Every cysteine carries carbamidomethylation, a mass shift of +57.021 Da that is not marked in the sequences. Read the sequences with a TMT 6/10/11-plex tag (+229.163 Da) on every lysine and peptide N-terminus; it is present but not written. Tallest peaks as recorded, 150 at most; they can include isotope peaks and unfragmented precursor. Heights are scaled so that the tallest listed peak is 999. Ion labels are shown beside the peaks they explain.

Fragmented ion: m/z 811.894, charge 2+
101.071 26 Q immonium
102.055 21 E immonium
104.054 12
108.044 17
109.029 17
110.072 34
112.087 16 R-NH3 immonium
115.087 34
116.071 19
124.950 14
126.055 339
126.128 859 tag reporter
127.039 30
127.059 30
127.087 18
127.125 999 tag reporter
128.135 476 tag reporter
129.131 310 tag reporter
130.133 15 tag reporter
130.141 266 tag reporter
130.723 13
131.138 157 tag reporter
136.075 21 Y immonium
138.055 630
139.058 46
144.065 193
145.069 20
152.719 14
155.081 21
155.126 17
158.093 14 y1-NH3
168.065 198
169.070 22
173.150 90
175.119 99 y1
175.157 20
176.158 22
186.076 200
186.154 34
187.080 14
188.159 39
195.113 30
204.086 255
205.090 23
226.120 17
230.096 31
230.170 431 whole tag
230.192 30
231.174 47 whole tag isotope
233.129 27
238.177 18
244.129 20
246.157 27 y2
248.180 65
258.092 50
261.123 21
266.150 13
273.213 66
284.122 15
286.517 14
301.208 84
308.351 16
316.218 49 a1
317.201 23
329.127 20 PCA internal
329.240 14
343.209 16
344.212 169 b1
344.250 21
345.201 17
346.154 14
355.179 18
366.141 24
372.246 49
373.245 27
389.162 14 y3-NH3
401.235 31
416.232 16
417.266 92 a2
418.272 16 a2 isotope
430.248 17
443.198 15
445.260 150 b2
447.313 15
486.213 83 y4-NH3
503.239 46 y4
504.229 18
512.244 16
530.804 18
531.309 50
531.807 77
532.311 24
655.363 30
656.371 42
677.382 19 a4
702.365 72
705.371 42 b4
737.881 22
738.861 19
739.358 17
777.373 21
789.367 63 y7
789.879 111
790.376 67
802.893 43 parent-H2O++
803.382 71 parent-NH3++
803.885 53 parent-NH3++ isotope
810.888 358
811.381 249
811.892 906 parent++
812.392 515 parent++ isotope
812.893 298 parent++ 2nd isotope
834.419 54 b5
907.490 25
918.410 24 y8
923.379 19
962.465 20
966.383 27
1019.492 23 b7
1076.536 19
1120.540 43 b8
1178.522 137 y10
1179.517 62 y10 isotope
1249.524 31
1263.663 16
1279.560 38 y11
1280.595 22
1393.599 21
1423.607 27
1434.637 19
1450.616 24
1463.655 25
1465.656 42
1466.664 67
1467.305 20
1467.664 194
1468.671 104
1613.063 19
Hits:
* NTPYEQGTPCAR | almost certain, 99%
Calculated mass: 1621.7721 Da | Explained intensity: 57% | Cleavages seen: 8 of 11 | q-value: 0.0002 | Precursor neutral mass: 1621.773 Da | Peptide ends: one end was not made by the enzyme | Order not shown by the fragments: P3-Y4, Q6-G7, P9-C10

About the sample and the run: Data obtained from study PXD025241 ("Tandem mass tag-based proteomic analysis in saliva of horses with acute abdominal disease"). The origin of the sample is Equus caballus. Sample details: material: saliva; mixed conditions: acute abdominal disease and healthy horses with pooled internal standard. Proteolysis: trypsin. Spectra from Q Exactive Plus.